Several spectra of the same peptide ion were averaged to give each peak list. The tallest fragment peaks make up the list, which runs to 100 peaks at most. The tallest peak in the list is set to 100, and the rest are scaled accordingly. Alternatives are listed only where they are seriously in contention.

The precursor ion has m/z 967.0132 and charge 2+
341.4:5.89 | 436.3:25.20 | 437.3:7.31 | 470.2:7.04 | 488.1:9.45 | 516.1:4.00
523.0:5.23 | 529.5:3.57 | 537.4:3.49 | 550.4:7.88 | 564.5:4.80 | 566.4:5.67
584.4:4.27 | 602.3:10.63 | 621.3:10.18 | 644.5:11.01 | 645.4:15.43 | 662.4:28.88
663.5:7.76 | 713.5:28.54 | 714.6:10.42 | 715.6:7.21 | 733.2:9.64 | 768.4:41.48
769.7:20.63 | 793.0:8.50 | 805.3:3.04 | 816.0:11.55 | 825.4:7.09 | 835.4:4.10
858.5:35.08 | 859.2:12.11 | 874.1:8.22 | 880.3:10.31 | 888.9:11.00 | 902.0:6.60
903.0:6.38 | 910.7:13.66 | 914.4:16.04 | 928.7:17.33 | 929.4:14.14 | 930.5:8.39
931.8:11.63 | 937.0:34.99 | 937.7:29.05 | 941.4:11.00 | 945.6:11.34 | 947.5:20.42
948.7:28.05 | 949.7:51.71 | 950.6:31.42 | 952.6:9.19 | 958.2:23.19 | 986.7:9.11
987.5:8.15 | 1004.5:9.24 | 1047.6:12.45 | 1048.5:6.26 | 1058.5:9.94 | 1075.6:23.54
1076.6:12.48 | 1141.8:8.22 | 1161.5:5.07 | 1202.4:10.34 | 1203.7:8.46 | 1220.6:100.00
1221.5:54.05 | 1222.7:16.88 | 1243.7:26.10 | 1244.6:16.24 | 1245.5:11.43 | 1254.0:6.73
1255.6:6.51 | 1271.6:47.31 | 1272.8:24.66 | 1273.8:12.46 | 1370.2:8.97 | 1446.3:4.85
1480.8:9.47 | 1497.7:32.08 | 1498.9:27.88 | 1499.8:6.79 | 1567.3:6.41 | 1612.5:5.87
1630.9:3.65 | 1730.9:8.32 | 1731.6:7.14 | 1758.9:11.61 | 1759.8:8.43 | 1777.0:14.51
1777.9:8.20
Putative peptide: WVLASRPHGAPVPENFR [secure, 99%]
PTMs: none | Explained intensity: 42% | Source protein: NADPH-dependent curcumin reductase (curA, P76113) | Residues: 11-27 | Residues the ladder does not order: V2-A4, S5-R6, P7-H8, P11-V12, P13-E14, N15-F16
Fragment annotation: 436.3 = y3, 437.3 = y3 M+1, 470.2 = b4, 645.4 = y5-NH3, 662.4 = y5, 663.5 = y5 M+1, 713.5 = b6, 714.6 = b6 M+1, 858.5 = y7, 874.1 = y16 2+, 929.4 = y8 or b8-H2O, 947.5 = b8, 958.2 = precursor-H2O 2+, 986.7 = y9 or b9-H2O, 1004.5 = b9, 1058.5 = b10-NH3, 1075.6 = b10, 1076.6 = b10 M+1, 1203.7 = y11-NH3, 1220.6 = y11, 1221.5 = y11 M+1, 1271.6 = b12, 1480.8 = b14-NH3, 1497.7 = b14, 1630.9 = y15-NH3, 1758.9 = b16, 1759.8 = b16 M+1

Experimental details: Derived from Escherichia coli. Peptides were fragmented with CID. Fragment m/z values are accurate only to about 0.5.